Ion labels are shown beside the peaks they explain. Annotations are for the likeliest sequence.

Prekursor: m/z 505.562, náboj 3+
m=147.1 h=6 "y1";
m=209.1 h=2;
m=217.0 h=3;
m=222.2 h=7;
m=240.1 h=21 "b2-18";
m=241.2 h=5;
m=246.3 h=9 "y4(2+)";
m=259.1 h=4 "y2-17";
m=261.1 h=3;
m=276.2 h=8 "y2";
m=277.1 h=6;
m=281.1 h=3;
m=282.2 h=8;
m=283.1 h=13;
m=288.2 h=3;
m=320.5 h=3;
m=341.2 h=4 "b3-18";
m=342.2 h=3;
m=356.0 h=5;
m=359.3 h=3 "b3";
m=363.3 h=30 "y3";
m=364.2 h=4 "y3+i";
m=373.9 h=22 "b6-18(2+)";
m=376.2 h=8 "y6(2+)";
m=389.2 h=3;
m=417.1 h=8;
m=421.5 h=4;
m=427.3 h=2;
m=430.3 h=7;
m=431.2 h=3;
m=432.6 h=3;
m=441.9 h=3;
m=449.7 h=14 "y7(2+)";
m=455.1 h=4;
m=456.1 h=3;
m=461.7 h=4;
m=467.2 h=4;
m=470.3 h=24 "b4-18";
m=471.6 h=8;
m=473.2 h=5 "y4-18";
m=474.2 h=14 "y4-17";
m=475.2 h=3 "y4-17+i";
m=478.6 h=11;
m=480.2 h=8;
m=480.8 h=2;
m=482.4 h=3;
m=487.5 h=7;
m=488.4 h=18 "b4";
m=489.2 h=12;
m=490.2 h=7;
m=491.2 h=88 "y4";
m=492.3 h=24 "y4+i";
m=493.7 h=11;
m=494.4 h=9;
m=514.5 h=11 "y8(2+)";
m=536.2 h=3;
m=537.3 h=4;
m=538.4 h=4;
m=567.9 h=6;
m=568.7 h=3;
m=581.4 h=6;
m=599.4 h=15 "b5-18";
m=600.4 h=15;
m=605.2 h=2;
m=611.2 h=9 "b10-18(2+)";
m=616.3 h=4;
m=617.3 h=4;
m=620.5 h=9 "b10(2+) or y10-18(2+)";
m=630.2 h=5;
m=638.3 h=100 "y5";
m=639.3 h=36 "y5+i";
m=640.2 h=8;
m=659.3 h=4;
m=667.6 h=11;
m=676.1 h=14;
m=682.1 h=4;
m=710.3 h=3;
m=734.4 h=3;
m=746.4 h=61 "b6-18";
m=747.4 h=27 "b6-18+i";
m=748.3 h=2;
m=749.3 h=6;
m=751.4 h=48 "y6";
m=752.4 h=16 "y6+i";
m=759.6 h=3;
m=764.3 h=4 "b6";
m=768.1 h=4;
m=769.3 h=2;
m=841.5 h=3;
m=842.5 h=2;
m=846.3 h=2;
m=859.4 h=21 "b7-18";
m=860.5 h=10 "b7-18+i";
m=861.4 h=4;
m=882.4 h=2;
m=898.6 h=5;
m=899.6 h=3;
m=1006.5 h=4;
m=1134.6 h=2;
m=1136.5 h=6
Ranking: {"EKTEEM(ox)LM(ox)QSEK": "99%"}
PTMs: oxidation on M6 and oxidation on M8; Molecular formula: C60H103N15O26S2; Calculated mass: 1513.6640 Da; Share of listed intensity explained: 66%; Cleavages seen: 9 of 11; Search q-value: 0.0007; Measured neutral mass: 1513.664 Da

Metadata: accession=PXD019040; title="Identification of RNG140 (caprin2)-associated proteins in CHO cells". In terms of species, the sample is from Rattus norvegicus. The enzyme used for digestion was trypsin. The experiment used LTQ Orbitrap Elite as its mass spectrometer. Fragment m/z values are accurate only to about 0.5.